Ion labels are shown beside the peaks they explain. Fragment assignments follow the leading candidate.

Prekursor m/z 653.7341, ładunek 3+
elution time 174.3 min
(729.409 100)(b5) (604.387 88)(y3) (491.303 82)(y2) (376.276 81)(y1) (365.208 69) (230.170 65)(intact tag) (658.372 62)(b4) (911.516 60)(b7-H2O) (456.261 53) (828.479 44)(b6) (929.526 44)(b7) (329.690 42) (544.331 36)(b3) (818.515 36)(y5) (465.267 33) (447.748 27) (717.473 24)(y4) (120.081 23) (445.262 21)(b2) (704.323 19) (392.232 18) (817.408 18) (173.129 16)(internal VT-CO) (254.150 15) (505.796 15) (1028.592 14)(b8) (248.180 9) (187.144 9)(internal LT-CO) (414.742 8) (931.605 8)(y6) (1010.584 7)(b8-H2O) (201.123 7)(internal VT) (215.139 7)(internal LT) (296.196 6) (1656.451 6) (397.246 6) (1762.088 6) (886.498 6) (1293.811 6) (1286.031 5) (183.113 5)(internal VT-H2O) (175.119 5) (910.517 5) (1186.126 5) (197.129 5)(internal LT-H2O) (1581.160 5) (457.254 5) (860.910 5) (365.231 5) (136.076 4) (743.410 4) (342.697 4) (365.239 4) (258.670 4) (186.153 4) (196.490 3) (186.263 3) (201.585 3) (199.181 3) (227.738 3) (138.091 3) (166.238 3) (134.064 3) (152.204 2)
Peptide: [TMT6plex]-SQVNAVTVLTLLDK[TMT6plex] (99%)
Modifications: a TMT 6/10/11-plex tag on the N-terminus and a TMT 6/10/11-plex tag on K14
Chemical formula: C82[13C]8H157N19[15N]2O26
Calculated monoisotopic mass: 1958.1818 Da
Mass error: -0.7 ppm
Explained intensity: 63%
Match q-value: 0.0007
Neutral mass: 1958.180 Da
Residues whose order the peaks leave open: S1-Q2

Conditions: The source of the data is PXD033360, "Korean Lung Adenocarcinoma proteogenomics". The material is from Homo sapiens. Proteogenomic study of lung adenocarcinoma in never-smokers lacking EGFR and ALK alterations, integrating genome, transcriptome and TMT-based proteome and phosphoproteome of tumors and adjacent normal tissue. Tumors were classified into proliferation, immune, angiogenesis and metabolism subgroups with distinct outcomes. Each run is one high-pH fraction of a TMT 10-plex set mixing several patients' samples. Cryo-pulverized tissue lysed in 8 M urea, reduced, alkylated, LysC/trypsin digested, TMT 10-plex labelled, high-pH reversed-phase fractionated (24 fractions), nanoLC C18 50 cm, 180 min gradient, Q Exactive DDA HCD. Sample details: material: lung tissue; clinical group: never-smoker lung adenocarcinoma without EGFR or ALK alteration; extract: tryptic peptides, high-pH reversed-phase fraction, global proteome; fraction: 19. For digestion, trypsin was used. Instrument used: Q Exactive. Fragmentation used: HCD.